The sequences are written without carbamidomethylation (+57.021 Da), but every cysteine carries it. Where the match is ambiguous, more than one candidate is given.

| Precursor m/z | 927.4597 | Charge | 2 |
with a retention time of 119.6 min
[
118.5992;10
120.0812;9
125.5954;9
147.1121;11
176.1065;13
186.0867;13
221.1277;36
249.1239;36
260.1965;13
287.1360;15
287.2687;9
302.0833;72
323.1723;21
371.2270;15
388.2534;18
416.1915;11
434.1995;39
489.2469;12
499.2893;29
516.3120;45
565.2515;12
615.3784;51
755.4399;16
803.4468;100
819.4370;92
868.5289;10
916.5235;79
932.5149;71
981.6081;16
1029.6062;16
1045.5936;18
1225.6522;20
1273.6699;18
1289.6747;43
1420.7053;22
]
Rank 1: FTGQMDEIIGM[Oxidation]VQQLK [low, 55%]; else FTGQM[Oxidation]DEIIGMVQQLK [low, 45%]
The doubt is over which residue is modified.
From protein: Aspartyl/glutamyl-tRNA(Asn/Gln) amidotransferase subunit C (gatC, A0A3S6QMF6) | Location: 27-42 | Measured neutral mass: 1852.905 Da
Assignments for the first candidate:
[
118.5992;10 = unknown
120.0812;9 = imm. F
125.5954;9 = unknown
147.1121;11 = y1+
176.1065;13 = unknown
186.0867;13 = internal GQ
221.1277;36 = a2+
249.1239;36 = b2+
260.1965;13 = y2+
287.1360;15 = internal TGQ
287.2687;9 = unknown
302.0833;72 = unknown
323.1723;21 = unknown
371.2270;15 = y3-NH3+
388.2534;18 = y3+
416.1915;11 = b4-H2O+
434.1995;39 = b4+
489.2469;12 = unknown
499.2893;29 = y4-NH3+
516.3120;45 = y4+
565.2515;12 = b5+
615.3784;51 = y5+
755.4399;16 = y7-CH4SO+
803.4468;100 = unknown
819.4370;92 = y7+
868.5289;10 = unknown
916.5235;79 = unknown
932.5149;71 = y8+
981.6081;16 = y9-CH4SO+
1029.6062;16 = unknown
1045.5936;18 = y9+
1225.6522;20 = unknown
1273.6699;18 = unknown
1289.6747;43 = y11+
1420.7053;22 = y12+
]

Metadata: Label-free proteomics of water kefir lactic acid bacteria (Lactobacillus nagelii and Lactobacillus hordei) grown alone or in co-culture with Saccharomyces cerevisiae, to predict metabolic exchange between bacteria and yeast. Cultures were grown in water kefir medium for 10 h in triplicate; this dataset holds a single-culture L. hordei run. Cultures TCA-precipitated, acetone washed, urea lysis with glass-bead disruption, DTT reduction, chloroacetamide alkylation, trypsin digestion, C18 desalting; nanoLC C18 120 min gradient on Q Exactive HF, data-dependent HCD, label-free. The sample: organism: Liquorilactobacillus hordei; strain: TMW 1.1822; material: whole culture cells; treatment: none (single culture); time: 10 hour; medium: water kefir medium. Digestion protease: trypsin. Spectra were recorded on Q Exactive HF using HCD fragmentation.